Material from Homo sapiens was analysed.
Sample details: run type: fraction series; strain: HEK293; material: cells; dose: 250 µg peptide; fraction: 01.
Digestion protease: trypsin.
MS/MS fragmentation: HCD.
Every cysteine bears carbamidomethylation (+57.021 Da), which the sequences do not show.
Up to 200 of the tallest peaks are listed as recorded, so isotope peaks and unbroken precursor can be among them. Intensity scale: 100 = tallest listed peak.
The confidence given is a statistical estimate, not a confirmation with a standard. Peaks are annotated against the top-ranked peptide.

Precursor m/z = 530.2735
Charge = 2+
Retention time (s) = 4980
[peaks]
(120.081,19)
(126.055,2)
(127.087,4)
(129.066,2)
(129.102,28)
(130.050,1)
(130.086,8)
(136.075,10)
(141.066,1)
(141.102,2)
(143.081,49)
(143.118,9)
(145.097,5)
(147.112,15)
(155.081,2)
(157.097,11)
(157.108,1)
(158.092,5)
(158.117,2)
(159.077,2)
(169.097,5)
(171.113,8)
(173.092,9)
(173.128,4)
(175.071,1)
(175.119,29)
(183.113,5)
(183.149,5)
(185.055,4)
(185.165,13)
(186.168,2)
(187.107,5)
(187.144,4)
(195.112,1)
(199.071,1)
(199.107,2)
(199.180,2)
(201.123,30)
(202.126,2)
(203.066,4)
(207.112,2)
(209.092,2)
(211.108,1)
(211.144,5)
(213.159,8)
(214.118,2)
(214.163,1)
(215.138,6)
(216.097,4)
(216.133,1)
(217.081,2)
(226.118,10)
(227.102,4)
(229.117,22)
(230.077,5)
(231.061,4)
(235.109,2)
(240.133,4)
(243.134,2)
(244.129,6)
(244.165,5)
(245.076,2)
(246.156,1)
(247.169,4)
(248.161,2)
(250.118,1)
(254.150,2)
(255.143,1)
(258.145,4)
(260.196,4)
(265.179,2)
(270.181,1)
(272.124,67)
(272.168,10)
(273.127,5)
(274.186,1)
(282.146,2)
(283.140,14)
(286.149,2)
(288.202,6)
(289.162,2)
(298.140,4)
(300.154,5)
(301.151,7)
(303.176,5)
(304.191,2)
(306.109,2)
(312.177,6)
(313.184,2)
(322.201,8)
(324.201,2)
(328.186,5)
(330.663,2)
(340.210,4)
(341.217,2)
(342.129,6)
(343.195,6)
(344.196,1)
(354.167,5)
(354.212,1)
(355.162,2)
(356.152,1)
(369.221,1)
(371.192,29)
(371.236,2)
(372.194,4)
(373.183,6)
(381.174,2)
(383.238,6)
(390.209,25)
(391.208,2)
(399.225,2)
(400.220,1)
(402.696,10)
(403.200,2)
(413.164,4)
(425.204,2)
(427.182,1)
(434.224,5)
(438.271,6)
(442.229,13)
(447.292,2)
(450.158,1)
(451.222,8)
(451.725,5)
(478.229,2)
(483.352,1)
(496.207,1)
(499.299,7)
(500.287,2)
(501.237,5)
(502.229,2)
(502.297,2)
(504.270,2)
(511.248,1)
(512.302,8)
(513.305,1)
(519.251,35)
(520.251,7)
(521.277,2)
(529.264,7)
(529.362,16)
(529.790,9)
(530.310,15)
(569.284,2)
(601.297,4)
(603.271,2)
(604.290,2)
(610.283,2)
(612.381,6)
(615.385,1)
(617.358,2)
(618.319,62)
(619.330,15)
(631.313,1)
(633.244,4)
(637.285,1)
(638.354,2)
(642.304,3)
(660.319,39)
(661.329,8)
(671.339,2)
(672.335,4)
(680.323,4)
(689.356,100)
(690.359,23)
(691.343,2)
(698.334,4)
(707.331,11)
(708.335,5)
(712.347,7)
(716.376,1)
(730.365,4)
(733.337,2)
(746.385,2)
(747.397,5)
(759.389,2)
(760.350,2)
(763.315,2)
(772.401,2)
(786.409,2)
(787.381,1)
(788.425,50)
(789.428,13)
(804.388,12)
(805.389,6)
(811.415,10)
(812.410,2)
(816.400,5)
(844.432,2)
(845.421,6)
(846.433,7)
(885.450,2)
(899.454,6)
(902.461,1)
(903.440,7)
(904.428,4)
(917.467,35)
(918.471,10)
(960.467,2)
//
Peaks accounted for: 143.081 [b1], 143.118 [int(VA-CO)], 157.108 [y1-H2O], 158.092 [y1-NH3], 171.113 [int(VA)], 175.119 [y1], 199.071 [int(ES-H2O)], 201.123 [int(EV-CO)], 202.126 [int(EV-CO) M+1], 211.108 [int(EV-H2O)], 216.097 [int(SQ)], 217.081 [int(ES)], 229.117 [int(EV)], 244.129 [a2], 270.181 [int(VAV)], 272.124 [b2], 273.127 [b2 M+1], 282.146 [int(EVA-H2O)], 286.149 [y2-NH3], 300.154 [int(EVA)], 301.151 [y5-NH3(2+)], 303.176 [y2], 343.195 [a3], 344.196 [a3 M+1], 371.192 [b3], 372.194 [b3 M+1], 373.183 [y3-NH3], 390.209 [y3], 391.208 [y3 M+1], 399.225 [int(EVAV)], 442.229 [b4], 501.237 [y4-H2O], 502.229 [y4-NH3], 519.251 [y4], 520.251 [y4 M+1], 601.297 [y5-NH3], 618.319 [y5], 672.335 [y6-NH3], 689.356 [y6], 690.359 [y6 M+1], 788.425 [y7], 789.428 [y7 M+1], 899.454 [y8-H2O], 917.467 [y8], 918.471 [y8 M+1]
Top hit: (+43.01)-VEVAVESQR
ID confidence: 99%
Alternatives: none found
Modifications: carbamylation on the N-terminus; Elemental formula: C43H74N14O17; Theoretical neutral mass: 1058.5356 Da; Cleavages seen: 8 of 8; Taxon: Homo sapiens; Neutral mass: 1058.532 Da; Stretches of unproven order: none